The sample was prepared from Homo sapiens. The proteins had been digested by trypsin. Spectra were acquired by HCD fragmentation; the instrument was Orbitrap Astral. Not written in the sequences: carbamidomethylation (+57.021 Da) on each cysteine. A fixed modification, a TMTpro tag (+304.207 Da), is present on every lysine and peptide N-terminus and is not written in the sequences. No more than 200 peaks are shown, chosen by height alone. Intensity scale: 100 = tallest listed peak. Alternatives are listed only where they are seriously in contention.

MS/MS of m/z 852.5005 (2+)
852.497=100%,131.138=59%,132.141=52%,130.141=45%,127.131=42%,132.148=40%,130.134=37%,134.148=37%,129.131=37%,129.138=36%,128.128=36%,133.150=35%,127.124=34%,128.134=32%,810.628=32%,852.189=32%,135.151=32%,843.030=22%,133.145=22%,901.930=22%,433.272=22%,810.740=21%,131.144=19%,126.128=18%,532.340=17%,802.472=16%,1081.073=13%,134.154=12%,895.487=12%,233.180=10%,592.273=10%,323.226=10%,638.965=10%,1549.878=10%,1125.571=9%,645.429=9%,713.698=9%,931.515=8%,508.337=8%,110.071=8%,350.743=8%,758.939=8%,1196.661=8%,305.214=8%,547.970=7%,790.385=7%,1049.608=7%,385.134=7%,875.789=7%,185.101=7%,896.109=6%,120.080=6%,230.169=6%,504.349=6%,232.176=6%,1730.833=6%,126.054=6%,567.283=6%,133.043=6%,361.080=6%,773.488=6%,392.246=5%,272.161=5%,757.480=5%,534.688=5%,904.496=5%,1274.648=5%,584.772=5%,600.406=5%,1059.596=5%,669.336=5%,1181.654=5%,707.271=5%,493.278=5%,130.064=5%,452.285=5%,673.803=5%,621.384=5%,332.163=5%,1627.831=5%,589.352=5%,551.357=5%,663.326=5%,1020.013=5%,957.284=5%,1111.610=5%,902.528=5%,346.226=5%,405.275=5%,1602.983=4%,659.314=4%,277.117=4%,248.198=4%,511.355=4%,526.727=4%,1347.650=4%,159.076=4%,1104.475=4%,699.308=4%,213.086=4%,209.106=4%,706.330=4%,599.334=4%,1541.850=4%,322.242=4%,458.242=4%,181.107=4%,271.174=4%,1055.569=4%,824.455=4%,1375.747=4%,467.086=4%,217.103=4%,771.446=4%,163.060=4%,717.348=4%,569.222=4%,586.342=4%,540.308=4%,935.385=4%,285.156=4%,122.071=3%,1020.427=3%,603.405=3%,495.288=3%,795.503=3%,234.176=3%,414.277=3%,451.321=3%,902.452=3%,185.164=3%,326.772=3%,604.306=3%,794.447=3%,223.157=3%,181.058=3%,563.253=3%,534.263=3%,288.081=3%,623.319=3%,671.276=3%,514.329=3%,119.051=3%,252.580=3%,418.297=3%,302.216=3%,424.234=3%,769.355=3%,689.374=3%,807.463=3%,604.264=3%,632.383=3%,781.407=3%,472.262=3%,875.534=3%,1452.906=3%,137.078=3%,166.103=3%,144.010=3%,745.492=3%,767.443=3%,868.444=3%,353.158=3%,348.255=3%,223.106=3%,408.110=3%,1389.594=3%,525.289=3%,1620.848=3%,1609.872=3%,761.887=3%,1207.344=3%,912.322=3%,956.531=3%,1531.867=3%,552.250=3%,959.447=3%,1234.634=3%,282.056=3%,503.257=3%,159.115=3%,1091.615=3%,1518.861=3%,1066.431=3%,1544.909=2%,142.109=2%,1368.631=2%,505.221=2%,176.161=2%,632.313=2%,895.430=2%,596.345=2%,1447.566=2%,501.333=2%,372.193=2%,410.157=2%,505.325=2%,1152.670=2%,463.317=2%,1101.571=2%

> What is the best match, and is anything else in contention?
* QVIQEFFGK (prob. 99%)

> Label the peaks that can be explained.
120.08: imm(F)
126.13: reporter ion
127.12: reporter ion
127.13: reporter ion
128.13: reporter ion
128.13: reporter ion
129.13: reporter ion
129.14: reporter ion
130.13: reporter ion
130.14: reporter ion
131.14: reporter ion
131.14: reporter ion
132.14: reporter ion
132.15: reporter ion
133.15: reporter ion
133.15: reporter ion
134.15: reporter ion
134.15: reporter ion
135.15: reporter ion
305.21: tag ion
405.28: a1
433.27: b1
451.32: y1
504.35: a2
508.34: y2
514.33: b2-H2O
532.34: b2
645.43: b3
745.49: a4
773.49: b4
802.47: y4
852.50: precursor++
902.53: b5
931.52: y5
1049.61: b6
1059.60: y6
1196.66: b7

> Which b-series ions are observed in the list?
b1, b2, b3, b4, b5, b6 and b7.